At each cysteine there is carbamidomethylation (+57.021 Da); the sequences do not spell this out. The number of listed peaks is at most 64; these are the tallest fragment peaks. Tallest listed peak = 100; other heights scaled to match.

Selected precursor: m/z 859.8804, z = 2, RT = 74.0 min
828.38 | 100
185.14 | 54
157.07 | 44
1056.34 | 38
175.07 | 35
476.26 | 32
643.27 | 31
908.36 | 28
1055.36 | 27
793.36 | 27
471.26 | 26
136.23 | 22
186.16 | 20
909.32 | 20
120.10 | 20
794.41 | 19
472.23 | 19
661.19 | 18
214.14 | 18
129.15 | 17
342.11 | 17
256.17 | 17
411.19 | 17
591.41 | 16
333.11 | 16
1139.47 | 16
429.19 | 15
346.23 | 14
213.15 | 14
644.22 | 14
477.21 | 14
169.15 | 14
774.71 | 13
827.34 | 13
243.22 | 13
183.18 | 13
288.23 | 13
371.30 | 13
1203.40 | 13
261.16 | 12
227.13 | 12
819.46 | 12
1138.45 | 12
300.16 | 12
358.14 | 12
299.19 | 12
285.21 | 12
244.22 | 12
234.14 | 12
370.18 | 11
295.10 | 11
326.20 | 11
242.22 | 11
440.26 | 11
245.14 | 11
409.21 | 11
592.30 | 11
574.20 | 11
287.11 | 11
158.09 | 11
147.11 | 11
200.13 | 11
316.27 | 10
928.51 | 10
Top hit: ALANFM[Oxidation]FDSDDAMVR
Match confidence: secure
Error: +1.3 ppm
Intensity explained: 29%
Bond coverage: 9 of 14
Interpreted peaks: 175.07 y1, 476.26 y4, 591.41 y5, 793.36 y7, 908.36 y8, 1055.36 y9, 185.14 b2, 256.17 b3, 370.18 b4, 157.07 a2 or y1-H2O, 120.10 imm. F, 477.21 y4 isotope, 909.32 y8 isotope

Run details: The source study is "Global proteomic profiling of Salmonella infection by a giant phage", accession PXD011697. In terms of species, the sample is from Salmonella phage SPN3US. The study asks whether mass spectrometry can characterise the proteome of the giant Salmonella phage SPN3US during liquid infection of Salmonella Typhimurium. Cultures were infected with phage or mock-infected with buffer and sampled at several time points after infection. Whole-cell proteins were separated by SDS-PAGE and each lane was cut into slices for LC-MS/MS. Conditions of this sample: material: cells; medium: M9CA medium with glucose. The protease here was trypsin. The measurements were made on Orbitrap Fusion Lumos. MS2 resolution: low (0.5 m/z tolerance).